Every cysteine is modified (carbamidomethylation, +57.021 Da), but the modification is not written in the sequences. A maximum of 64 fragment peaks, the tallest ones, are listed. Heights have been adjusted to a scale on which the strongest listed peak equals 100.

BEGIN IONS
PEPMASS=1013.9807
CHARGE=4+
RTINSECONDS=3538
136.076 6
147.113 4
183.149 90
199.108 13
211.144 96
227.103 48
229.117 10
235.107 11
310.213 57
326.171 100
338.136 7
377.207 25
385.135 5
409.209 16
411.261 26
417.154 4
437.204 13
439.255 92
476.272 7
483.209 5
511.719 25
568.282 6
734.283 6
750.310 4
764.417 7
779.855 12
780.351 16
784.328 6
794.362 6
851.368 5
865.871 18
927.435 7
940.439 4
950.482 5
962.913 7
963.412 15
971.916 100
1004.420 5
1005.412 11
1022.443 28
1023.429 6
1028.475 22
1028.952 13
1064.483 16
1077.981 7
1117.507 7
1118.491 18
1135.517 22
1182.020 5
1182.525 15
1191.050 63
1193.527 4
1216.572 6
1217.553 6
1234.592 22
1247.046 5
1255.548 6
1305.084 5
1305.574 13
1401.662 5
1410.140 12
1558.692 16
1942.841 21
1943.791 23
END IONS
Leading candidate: YASICQQNGLVPIVEPEVIPDGDHDLEHCQYVTEK (99%)
Modified residues: only the fixed ones
Cleavages seen: 19 of 34
Organism: Homo sapiens
Measured neutral mass: 4051.894 Da
Order taken from the database: Y1-A2, S3-Q7, N8-G9, P12-I13, P16-E17, P20-D21, G22-D23, H24-L26, C29-Y31, T33-E34
Assigned peaks: Imm-Y 136.076 | y1 147.113 | int(PI-CO) 183.149 | int(EP-CO) 199.108 | int(PI) 211.144 | int(EP) 227.103 | int(VE) 229.117 | b2 235.107 | int(LVP) 310.213 | int(VEP) 326.171 | y3 377.207 | int(PDGD) 385.135 | int(CQQ) 417.154 | int(PIVE) 439.255 | y4 476.272 | y12 2+ 779.855 | y12 2+ isotope 780.351 | y20 3+ 794.362 | b7 851.368 | y14 2+ 865.871 | y7 927.435 | y24 3+ 940.439 | y16-H2O 2+ 962.913 | y16-NH3 2+ 963.412 | y16 2+ 971.916 | b9-H2O 1004.420 | b9-NH3 1005.412 | b9 1022.443 | y17 2+ 1028.475 | y8 1064.483 | y18 2+ 1077.981 | b10-H2O 1117.507 | b10-NH3 1118.491 | b10 1135.517 | y20-H2O 2+ 1182.020 | y20-NH3 2+ 1182.525 | y20 2+ 1191.050 | y9 1193.527 | b11-H2O 1216.572 | b11-NH3 1217.553 | b11 1234.592 | y21-NH3 2+ 1247.046 | y21 2+ 1255.548 | y22 2+ 1305.084 | y22 2+ isotope 1305.574 | y24-NH3 2+ 1401.662 | y24 2+ 1410.140 | y12 1558.692 | y16 1942.841

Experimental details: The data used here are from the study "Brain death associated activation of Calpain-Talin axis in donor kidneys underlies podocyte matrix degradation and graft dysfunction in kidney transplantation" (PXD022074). The biological material was derived from Homo sapiens. Recorded for this sample: run type: fraction series; material: kidney cortex biopsy, pooled; fraction: gel slice 15. For digestion, trypsin was used. Data acquired on Q Exactive HF.